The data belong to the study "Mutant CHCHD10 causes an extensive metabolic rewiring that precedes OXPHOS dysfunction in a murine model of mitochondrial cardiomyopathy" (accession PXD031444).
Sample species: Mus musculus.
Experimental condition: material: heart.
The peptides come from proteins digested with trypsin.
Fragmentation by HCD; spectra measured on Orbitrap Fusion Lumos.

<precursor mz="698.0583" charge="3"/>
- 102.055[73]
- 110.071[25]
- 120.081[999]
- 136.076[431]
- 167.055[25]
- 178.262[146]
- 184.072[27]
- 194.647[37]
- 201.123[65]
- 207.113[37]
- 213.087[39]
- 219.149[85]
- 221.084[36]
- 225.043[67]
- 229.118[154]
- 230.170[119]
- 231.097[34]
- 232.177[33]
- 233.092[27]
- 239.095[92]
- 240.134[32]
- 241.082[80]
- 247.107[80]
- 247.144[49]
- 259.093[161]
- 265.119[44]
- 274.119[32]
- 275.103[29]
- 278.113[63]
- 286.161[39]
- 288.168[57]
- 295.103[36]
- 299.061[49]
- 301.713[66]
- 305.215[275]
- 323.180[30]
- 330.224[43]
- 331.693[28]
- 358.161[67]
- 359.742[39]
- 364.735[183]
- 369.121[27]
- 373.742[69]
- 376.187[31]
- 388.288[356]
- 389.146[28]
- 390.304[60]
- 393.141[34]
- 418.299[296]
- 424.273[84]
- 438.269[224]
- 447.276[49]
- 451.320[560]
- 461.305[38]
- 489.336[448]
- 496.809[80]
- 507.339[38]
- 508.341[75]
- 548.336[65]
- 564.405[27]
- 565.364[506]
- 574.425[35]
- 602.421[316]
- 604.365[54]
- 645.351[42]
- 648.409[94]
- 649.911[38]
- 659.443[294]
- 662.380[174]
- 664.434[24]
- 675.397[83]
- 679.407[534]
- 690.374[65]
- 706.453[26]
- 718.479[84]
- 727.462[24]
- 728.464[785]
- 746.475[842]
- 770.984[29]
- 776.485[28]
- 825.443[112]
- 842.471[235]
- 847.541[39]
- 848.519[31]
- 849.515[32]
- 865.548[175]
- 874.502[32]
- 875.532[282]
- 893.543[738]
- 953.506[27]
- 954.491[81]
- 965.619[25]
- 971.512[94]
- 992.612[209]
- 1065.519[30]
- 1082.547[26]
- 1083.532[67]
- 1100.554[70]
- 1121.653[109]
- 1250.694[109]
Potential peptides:
- [TMTpro]-LALGSFVEEYNNK[TMTpro], probability 99%
PTMs: a TMTpro tag on the N-terminus and a TMTpro tag on K13 | Mass error: +1.6 ppm | Intensity explained: 75% | Backbone bonds with an ion: 12 of 12 | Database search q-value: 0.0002 | Stretches of unproven order: none
Fragment matches:
  102.055 imm(E)
  120.081 imm(F)
  136.076 imm(Y)
  201.123 VE-28 internal
  219.149 FV-28 internal
  229.118 VE internal
  231.097 EE-28 internal
  241.082 EE-18 internal
  247.144 FV internal
  259.093 EE internal
  278.113 YN internal
  305.215 cleaved tag
  331.693 y3-17^2+
  358.161 VEE internal
  376.187 FVE internal
  390.304 a1
  418.299 b1
  451.320 y1
  489.336 b2
  548.336 y2-17
  565.364 y2
  574.425 a3
  602.421 b3
  659.443 b4
  662.380 y3-17
  679.407 y3
  718.479 a5
  728.464 b5-18
  746.475 b5
  825.443 y4-17
  842.471 y4
  865.548 a6
  875.532 b6-18
  893.543 b6
  953.506 y5-18
  954.491 y5-17
  971.512 y5
  992.612 b7
  1082.547 y6-18
  1083.532 y6-17
  1100.554 y6
  1121.653 b8
  1250.694 b9